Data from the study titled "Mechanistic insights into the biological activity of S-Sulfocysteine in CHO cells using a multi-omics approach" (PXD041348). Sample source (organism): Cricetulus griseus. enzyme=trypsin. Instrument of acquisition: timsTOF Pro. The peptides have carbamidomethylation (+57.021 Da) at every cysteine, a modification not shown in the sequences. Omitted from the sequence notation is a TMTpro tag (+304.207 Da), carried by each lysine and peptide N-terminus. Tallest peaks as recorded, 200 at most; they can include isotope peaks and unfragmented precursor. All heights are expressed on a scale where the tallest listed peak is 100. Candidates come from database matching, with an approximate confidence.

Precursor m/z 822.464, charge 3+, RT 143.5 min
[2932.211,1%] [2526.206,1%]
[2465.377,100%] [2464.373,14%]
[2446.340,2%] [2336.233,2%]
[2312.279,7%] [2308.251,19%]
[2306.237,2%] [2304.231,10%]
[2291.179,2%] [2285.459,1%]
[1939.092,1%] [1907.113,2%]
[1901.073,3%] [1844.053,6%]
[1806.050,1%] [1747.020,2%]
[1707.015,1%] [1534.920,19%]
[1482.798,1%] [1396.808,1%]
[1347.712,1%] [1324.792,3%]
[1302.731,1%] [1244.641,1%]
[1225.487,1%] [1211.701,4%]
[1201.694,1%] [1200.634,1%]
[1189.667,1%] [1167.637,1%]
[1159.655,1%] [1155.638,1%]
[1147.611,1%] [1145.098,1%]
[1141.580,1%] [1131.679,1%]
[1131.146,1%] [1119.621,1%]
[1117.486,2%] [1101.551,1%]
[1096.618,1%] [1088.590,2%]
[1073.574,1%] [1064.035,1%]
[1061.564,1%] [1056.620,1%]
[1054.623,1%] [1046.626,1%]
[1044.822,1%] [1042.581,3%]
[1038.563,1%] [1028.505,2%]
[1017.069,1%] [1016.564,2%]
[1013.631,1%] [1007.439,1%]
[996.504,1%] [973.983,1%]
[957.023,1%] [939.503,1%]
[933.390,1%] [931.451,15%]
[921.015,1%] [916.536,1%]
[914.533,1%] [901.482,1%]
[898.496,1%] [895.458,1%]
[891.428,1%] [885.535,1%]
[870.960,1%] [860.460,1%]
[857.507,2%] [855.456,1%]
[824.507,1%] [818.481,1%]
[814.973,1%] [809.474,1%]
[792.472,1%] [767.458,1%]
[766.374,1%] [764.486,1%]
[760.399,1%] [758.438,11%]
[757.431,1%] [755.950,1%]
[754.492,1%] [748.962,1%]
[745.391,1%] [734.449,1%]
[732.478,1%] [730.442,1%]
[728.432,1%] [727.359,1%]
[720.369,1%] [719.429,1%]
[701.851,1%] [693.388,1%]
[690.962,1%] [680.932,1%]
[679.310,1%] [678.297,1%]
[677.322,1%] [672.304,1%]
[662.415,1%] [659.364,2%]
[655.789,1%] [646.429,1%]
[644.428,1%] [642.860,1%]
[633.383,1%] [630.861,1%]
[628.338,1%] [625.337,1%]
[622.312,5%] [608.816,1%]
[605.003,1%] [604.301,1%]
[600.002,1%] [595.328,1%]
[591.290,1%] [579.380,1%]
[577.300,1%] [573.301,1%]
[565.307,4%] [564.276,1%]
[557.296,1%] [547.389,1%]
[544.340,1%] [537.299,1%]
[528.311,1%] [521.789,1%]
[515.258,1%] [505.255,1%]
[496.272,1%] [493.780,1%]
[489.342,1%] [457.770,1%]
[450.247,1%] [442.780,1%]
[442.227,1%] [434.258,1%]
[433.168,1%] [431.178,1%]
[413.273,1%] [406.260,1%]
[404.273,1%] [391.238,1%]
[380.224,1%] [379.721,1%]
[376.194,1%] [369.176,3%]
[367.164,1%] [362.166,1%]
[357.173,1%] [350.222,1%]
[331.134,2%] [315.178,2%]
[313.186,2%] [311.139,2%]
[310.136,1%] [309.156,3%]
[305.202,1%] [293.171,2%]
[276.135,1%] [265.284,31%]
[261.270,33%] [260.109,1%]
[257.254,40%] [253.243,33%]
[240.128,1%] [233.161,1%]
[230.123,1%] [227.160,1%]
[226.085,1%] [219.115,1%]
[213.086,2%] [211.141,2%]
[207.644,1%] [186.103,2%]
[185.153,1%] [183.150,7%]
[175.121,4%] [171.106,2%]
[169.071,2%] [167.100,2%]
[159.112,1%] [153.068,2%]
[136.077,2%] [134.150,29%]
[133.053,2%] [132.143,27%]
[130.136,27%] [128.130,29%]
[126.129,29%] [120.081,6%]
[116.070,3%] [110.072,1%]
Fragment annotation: 120.081: Imm-F, 126.129: tag reporter, 128.130: tag reporter, 130.136: tag reporter, 132.143: tag reporter, 134.150: tag reporter, 175.121: y1, 406.260: a1, 413.273: y4^2+, 434.258: b1, 528.311: y6^2+, 537.299: a2, 565.307: b2, 604.301: b3-18, 622.312: b3, 719.429: y10^2+, 754.492: y3, 931.451: b6, 1016.564: y16^2+, 1017.069: y16^2+ isotope, 1028.505: b7, 1141.580: b8, 1211.701: y8, 1324.792: y9, 1534.920: y11, 1747.020: y13, 1844.053: y14, 1901.073: y15, 2465.377: p
Putative peptide: EMGPPDPILGVTEAFKR (near certain)
PTMs: only the fixed ones
Formula: C99[13C]14H183N23[15N]4O31S
Backbone bonds with an ion: 12 of 16
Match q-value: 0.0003
Neutral mass: 2464.370 Da